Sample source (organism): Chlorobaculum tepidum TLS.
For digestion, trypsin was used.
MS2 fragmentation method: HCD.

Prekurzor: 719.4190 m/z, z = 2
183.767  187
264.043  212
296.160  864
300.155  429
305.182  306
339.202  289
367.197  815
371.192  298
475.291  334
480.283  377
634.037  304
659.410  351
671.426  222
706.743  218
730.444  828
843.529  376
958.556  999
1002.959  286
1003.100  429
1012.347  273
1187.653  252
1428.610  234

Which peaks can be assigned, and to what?
y3 +GTK (305.182), y5 +VA (475.291), y7 +AL (659.410), y8 +A (730.444), y9 +I (843.529), y10 +D (958.556), b3 +(-17.03)-QIA (296.160), b4 +A (367.197), b5 +L (480.283), a4 (339.202), int ALD (300.155), int AALD (371.192)

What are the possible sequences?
{"(-17.03)-QIAALDIAALVAGTK": 0.99}

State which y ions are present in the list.
y3, y5, y7, y8, y9 and y10.